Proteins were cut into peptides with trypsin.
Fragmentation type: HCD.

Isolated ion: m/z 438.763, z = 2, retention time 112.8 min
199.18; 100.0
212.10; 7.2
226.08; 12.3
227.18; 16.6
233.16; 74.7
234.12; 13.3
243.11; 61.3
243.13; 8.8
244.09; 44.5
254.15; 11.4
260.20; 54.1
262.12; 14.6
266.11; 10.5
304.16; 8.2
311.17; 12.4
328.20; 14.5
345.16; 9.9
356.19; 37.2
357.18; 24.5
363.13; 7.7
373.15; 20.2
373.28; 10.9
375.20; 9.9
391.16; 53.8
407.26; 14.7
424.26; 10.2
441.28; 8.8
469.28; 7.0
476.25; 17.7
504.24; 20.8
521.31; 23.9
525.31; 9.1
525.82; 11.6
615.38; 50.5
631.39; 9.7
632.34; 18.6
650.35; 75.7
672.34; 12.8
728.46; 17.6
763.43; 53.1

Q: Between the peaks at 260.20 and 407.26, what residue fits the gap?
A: They sit 147.06 apart, and that matches phenylalanine (F) (residue mass 147.07).

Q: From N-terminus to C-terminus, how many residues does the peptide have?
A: 7 residues in total.

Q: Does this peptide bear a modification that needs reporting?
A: Modifications to report: none.

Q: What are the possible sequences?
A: LLENFIK (prob. 99%)

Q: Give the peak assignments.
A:
199.18  a2
650.35  y5
260.20  y2
391.16  internal ENF
763.43  y6
357.18  internal LEN
521.31  y4
504.24  internal LENF
373.15  internal ENF-18
632.34  y5-18
227.18  b2
407.26  y3
375.20  internal NFI

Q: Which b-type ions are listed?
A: b2.

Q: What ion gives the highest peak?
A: The identity of the m/z 199.18 peak is a2: the first 2 residues (LL), charge 1+, minus CO.

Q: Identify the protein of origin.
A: Bacteriochlorophyllide d C-12(1)-methyltransferase (bchR, Q8KCU0), residues 407 to 413.

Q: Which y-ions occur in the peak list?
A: y2, y3, y4, y5 and y6.